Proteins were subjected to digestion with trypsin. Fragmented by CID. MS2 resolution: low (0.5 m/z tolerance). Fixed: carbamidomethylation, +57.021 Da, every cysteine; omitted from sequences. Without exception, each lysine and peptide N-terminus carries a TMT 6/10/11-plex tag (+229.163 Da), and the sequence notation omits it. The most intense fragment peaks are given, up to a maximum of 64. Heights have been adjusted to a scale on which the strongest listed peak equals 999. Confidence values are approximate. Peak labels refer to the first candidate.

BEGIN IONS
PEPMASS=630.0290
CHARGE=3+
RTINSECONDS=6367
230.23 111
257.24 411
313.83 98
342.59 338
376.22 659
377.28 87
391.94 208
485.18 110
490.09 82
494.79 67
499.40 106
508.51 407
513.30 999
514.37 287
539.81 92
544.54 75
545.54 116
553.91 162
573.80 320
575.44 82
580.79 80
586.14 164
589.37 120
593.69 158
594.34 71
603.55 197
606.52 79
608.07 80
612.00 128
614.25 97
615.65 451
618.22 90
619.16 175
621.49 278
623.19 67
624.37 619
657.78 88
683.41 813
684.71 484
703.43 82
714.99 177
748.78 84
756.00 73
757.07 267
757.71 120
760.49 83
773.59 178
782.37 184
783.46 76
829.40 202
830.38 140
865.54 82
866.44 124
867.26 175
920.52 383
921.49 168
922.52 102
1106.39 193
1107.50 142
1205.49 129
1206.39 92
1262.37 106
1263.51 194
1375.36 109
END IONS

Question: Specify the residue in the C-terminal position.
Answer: That is lysine (K).

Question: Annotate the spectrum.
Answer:
mz,ion
376.22,y1
513.30,y2
257.24,y2++
313.83,y3++
683.41,y4
782.37,y5
391.94,y5++
485.18,y6++
773.59,y11++
589.37,b3
703.43,b4
760.49,b5
920.52,b6
1106.39,b7
553.91,b7++
1205.49,b8
603.55,b8++
757.07,b11++
594.34,b8-H2O++
624.37,precursor-H2O+++
377.28,y1 isotope
514.37,y2 isotope
783.46,y5 isotope
921.49,b6 isotope
1107.50,b7 isotope
1206.39,b8 isotope

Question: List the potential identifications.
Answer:
1. IFVNGCWVGIHK - 0.99